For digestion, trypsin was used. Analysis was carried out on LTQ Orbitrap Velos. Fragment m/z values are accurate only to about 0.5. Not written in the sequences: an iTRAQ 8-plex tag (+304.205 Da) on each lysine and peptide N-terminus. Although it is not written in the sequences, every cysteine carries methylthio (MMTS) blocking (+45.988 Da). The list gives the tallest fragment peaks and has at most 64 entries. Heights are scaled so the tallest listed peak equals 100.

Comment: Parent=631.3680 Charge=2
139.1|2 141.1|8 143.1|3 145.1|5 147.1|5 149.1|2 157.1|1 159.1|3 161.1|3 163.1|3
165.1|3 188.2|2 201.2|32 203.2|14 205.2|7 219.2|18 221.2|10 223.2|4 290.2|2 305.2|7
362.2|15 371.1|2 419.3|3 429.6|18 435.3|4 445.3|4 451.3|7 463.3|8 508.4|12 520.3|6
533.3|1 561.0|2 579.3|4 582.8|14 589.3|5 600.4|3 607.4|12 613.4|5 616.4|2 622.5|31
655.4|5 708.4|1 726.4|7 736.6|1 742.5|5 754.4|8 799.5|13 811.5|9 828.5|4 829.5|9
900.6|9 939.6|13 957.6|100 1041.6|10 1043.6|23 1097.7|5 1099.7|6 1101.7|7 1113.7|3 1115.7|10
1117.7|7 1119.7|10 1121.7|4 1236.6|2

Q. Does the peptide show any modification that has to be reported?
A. No, none to report.

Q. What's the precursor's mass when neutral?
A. 1260.721 Da. Working: subtract the proton mass 1.00728 from the m/z, then multiply by 2.

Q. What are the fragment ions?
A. precursor-H2O++ (622.5), b1 (362.2), y5 (799.5), b4 (607.4), y2 (508.4), y6 (900.6), b6 (811.5), b2 (463.3), b5 (754.4), y1 (451.3), a5 (726.4), b3 (520.3), y4 (742.5), b4-H2O (589.3), y3 (655.4), a2 (435.3), b2-H2O (445.3), a4 (579.3)

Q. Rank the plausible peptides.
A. GTGSFGK (99%)

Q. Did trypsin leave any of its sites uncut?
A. Missed cleavages: none.

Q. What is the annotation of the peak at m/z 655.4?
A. m/z: 655.4 | Ion: y3 | Description: the last 3 residues (FGK), charge 1+

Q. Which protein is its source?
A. Ribosomal protein L37 (RPL37A_1, A0A438HU93), residues 9 to 15; the same sequence is also encoded elsewhere (other genes: 3).